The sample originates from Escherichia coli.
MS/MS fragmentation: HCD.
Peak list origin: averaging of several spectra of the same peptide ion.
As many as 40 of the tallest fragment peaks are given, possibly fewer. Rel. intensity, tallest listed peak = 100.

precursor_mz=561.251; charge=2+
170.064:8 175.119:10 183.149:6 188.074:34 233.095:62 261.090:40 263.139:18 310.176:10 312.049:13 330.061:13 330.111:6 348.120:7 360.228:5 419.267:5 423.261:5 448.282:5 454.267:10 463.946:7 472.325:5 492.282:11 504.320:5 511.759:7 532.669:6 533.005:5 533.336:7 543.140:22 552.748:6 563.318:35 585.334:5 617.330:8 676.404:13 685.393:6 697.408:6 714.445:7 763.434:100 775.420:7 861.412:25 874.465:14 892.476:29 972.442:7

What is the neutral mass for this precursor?
1120.487 Da, calculated as (m/z − 1.00728) × 2.

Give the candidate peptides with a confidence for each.
MESLAS[Phospho]LYK
Certainty: 99%

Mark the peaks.
233.095 a2 | 261.090 b2 | 310.176 y2 | 330.111 b3-H2O | 348.120 b3 | 423.261 y3 | 492.282 y4-H3PO4 | 563.318 y5-H3PO4 | 676.404 y6-H3PO4 | 763.434 y7-H3PO4 | 861.412 y7 | 892.476 y8-H3PO4 | 972.442 y8-H2O

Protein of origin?
Xaa-Pro dipeptidase (pepQ, P21165), residues 1 to 9.

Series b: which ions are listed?
b2 and b3.

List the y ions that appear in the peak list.
y2, y3 and y7.

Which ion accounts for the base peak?
The peak at m/z 763.434 is the ion y7-H3PO4, which here means the last 7 residues (SLASLYK), charge 1+ after loss of phosphoric acid.